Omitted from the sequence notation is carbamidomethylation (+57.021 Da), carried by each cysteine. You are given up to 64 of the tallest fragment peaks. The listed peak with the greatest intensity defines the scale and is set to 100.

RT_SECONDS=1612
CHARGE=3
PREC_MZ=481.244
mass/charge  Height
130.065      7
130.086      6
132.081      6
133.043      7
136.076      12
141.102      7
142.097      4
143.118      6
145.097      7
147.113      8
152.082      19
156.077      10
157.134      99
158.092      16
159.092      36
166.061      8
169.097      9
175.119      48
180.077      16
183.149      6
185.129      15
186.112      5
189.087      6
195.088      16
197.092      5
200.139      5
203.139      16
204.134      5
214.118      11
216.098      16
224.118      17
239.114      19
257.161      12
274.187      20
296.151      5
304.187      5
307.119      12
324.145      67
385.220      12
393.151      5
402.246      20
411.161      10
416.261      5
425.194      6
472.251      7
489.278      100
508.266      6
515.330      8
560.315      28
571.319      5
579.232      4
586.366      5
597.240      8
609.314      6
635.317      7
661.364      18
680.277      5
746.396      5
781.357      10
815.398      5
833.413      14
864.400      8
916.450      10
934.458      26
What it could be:
1) ALWHTGDTASQVR (prob. 0.99)
Calculated mass: 1440.7110 Da; Explained intensity: 68%; Cleavages seen: 9 of 12; From protein: Cartilage oligomeric matrix protein (COMP, F6U3D3); Protein positions: 657-669; Species: Equus caballus; Cleavage: one end was not made by the enzyme
Assigned peaks: 157.13 (a2) | 158.09 (y1-17) | 159.09 (immonium W) | 175.12 (y1) | 185.13 (b2) | 216.10 (internal SQ) | 239.11 (internal HT) | 257.16 (y2-17) | 274.19 (y2) | 296.15 (internal WH-28) | 324.15 (internal WH) | 385.22 (y3-17) | 402.25 (y3) | 411.16 (internal HTGD) | 425.19 (internal WHT) | 472.25 (y4-17) | 489.28 (y4) | 508.27 (b4) | 560.32 (y5) | 609.31 (b5) | 661.36 (y6) | 781.36 (b7) | 815.40 (y8-18) | 833.41 (y8) | 864.40 (b8-18) | 916.45 (y9-18) | 934.46 (y9)

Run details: Material from Equus caballus was analysed. The sample: material: synovial fluid; health: healthy; collection: post mortem, abattoir; extract: ProteoMiner low-abundance protein enrichment, on-bead tryptic digest. Protease: trypsin. Note that the instrument was Q Exactive.